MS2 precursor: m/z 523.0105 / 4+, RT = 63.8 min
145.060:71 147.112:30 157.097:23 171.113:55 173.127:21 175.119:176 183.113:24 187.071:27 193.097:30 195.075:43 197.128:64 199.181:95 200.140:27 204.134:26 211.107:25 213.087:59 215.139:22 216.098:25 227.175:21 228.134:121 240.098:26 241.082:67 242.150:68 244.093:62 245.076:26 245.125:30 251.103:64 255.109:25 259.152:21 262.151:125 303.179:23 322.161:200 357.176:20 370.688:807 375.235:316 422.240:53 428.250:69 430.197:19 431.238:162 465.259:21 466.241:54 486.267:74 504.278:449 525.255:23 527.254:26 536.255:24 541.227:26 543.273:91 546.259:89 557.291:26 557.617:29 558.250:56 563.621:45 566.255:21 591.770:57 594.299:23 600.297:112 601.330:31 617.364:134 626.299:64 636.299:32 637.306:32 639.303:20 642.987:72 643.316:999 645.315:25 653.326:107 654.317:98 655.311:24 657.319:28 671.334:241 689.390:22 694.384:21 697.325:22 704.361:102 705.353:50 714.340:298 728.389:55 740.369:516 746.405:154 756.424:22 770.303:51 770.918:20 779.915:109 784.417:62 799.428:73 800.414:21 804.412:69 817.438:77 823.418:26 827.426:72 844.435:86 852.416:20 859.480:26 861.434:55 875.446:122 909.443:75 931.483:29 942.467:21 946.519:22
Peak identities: b(2) 145.060; y(1) 175.119; a(3) 245.125; b(3)-H2O 255.109; y(2) 262.151; y(3) 375.235; y(4)-H2O 486.267; y(4) 504.278; y(5) 617.364; y(11)++ 694.384; y(6)-H2O 728.389; y(6) 746.405; y(13)-H2O++ 770.918; y(13)++ 779.915; y(14)++ 844.435; y(7) 861.434
Assignment: GSQEEGNLRKEDELELSR
Est. probability: 99%
Precursor mass error: +2.2 ppm
Cleavages seen: 11 of 17
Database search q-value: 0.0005
Species: Saccharomyces cerevisiae
Neutral mass: 2088.013 Da

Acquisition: The sample originates from Saccharomyces cerevisiae. The sample: material: whole cell lysate, affinity pulldown eluate; medium: YPD; time: mid-exponential phase. The enzyme used for digestion was trypsin. The instrument was Q Exactive.